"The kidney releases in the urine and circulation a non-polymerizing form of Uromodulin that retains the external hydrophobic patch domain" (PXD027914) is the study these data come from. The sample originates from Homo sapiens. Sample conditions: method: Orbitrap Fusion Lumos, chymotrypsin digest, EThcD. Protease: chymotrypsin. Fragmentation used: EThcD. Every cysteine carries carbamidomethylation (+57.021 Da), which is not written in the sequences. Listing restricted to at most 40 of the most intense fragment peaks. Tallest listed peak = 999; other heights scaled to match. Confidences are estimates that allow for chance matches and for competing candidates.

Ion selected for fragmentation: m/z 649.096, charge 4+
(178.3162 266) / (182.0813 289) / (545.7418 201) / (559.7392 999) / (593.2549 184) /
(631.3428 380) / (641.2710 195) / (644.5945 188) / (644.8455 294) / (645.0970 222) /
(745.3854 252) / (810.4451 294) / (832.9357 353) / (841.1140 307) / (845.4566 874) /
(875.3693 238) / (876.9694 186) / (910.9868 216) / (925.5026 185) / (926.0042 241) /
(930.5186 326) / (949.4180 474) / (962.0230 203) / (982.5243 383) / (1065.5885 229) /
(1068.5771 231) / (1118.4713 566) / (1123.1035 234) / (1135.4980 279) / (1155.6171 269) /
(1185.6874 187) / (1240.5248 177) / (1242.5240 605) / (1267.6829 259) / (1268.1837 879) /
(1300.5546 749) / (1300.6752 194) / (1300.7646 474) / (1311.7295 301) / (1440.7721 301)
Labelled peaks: [(182.0813, "y1 +Y"), (876.9694, "y15++"), (962.0230, "y17++ +GI"), (930.5186, "z8"), (925.5026, "z16++"), (982.5243, "z18++ +GG"), (631.3428, "c6"), (745.3854, "c8 +GG"), (1311.7295, "c13"), (1440.7721, "c14 +E"), (832.9357, "c16++ +SH"), (910.9868, "c17++ +R"), (1065.5885, "c20++ +LPV"), (1123.1035, "c21++ +D"), (810.4451, "c23+++ +IA"), (1155.6171, "z10+H"), (644.5945, "parent-H2O++++"), (644.8455, "parent-NH3++++"), (645.0970, "parent-NH3++++ 13C"), (926.0042, "z16++ 13C")]
Proposed sequence: EAQIATGGIIDPKESHRLPVDIAY (0.99)
Modifications: none; Bond coverage: 11 of 23; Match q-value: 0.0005; Protein's organism: Homo sapiens; Neutral mass: 2592.355 Da